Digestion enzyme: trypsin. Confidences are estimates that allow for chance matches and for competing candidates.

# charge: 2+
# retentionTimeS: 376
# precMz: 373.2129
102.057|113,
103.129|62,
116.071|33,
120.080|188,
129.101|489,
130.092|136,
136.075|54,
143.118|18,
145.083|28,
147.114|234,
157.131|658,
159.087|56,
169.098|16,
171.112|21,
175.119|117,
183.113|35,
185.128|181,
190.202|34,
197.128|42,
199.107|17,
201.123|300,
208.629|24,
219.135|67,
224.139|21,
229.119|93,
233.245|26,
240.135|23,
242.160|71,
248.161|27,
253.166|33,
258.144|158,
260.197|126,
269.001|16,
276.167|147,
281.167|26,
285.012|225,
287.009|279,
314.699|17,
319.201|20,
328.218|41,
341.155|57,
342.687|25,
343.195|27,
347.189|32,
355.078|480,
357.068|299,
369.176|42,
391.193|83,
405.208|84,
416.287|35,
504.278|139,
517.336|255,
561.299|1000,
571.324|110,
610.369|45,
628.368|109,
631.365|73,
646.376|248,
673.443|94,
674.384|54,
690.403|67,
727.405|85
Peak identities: 175.119 y1; 276.167 y2; 405.208 y3; 504.278 y4; 561.299 y5; 674.384 y6; 185.128 b2; 224.139 b3-18; 157.131 a2
Putative IDs:
* ALGVETR - near certain, 99%
Calculated mass: 744.4130 Da | Error: -2.4 ppm | Matched intensity: 31% | Backbone bonds with an ion: 6 of 6 | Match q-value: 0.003 | Observed mass: 744.411 Da | Residues the ladder does not order: none